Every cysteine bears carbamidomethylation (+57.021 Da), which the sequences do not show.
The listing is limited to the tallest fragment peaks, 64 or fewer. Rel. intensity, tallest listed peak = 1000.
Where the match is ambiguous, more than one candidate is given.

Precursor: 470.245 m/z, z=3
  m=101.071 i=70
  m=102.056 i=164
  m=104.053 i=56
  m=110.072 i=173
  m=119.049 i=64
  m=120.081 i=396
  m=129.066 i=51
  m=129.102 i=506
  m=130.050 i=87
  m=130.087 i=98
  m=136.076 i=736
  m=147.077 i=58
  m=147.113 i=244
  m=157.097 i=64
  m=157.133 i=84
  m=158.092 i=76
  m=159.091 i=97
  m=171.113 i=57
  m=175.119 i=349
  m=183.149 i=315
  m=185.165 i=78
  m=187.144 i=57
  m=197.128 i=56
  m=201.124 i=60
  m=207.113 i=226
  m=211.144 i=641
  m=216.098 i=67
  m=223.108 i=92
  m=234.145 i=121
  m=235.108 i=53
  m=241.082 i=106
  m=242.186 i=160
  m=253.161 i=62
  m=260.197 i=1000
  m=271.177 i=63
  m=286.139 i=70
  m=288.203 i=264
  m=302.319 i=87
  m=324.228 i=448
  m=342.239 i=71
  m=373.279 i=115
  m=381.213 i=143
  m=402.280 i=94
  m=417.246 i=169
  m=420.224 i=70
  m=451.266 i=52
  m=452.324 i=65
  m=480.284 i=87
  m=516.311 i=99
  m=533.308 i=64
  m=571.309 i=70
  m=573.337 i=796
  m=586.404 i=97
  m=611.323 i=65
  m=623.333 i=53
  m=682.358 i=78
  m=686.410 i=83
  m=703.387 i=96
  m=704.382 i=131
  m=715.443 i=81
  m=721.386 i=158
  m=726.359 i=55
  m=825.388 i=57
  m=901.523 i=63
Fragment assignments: 175.119 is y1 +R; 402.280 is y3 +VK; 586.404 is y5 +AI; 715.443 is y6 +E; 901.523 is y7 +W; 451.266 is y7(2+); 623.333 is y10(2+) +SQE; 158.092 is y1-17; 571.309 is y9-17(2+); 223.108 is a2; 101.071 is imm Q; 102.056 is imm E; 136.076 is imm Y; 159.091 is imm W
Rank 1: YSQEWEAIVKR - almost certain
Chemical formula: C64H97N17O19; Theoretical neutral mass: 1407.7147 Da; Bond coverage: 6 of 10; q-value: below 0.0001; Precursor neutral mass: 1407.713 Da; Residues the ladder does not order: S2-E4, A7-I8, V9-K10

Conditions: Biological source: Giardia duodenalis assemblage B. Proteolysis was carried out with trypsin. The fragmentation method was HCD, and the measurements were made on Q Exactive HF.